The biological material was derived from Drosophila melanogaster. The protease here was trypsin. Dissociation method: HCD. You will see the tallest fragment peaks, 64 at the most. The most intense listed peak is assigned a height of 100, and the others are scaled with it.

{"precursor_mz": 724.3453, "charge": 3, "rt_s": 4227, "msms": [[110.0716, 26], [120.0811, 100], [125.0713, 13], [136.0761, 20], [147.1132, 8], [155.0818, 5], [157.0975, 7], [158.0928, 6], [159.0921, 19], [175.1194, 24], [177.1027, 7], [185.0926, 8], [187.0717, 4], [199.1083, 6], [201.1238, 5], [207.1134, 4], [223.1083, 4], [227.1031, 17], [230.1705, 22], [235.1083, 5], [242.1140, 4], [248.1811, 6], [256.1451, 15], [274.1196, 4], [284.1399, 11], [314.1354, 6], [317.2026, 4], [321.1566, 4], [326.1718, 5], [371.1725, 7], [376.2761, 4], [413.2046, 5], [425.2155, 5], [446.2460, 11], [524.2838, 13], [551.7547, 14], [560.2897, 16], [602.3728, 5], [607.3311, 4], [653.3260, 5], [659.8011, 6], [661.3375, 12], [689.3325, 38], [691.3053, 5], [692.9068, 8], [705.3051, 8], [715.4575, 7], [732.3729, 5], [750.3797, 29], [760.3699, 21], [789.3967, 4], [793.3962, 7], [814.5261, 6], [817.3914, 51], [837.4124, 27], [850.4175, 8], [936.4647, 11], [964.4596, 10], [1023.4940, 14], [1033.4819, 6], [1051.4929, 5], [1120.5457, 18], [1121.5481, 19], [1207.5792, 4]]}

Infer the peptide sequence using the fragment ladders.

Precursor m/z 724.3453, charge 3+, neutral mass 2170.014 Da.

y ladder, read from the C-terminal end, beginning with water plus a proton (19.018):
y1 175.1194: +156.1016 = R
y3 425.2155: +250.0961 = a gap that fits S + Y (order open)
y4 524.2838: +99.0683 = V
y5 653.3260: +129.0422 = E
y6 750.3797: +97.0537 = P
y7 837.4124: +87.0327 = S
y8 1023.4940: +186.0816 = W
y9 1120.5457: +97.0517 = P
y10 1207.5792: +87.0335 = S
MH+ - last y ion: 963.44 = unidentified residues

b ions read from the N-terminal end; the starting point is a proton (1.007):
b1 317.2026: +316.1953 = S with the terminal +229.16
b2 446.2460: +129.0434 = E
b3 560.2897: +114.0437 = N
b4 689.3325: +129.0428 = E
b5 760.3699: +71.0374 = A
b6 817.3914: +57.0215 = G
b7 964.4596: +147.0682 = F
b8 1051.4929: +87.0333 = S

From these steps alone: (tmt)-SENEAGFSPWSPEV[250.0961 Da]R.

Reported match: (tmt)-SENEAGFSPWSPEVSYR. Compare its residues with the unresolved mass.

Gap 250.0961 -> SY (250.095)
Calculated mass 2170.017 Da; observed 2170.014 Da.

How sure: high
Marked peaks:
mz,ion
120.0811,immonium F
817.3914,b(6)
689.3325,b(4)
750.3797,y(6)
837.4124,y(7)
175.1194,y(1)
230.1705,intact tag
760.3699,b(5)
136.0761,immonium Y
1121.5481,y(9) isotope
159.0921,immonium W
1120.5457,y(9)
227.1031,int. PE
560.2897,b(3)
256.1451,int. PW-CO
1023.4940,y(8)
524.2838,y(4)
661.3375,a(4)
284.1399,int. PW
936.4647,a(7)
446.2460,b(2)
964.4596,b(7)
185.0926,int. SP
371.1725,int. SPW
157.0975,int. SP-CO
158.0928,y(1)-NH3
199.1083,int. PE-CO
1033.4819,b(8)-H2O
314.1354,int. SPE
1051.4929,b(8)
235.1083,int. FS
732.3729,y(6)-H2O
326.1718,int. PEV
653.3260,y(5)
425.2155,y(3)
413.2046,int. SPEV
274.1196,int. WS
789.3967,a(6)
1207.5792,y(10)
321.1566,y(2)-NH3
317.2026,b(1)
207.1134,int. FS-CO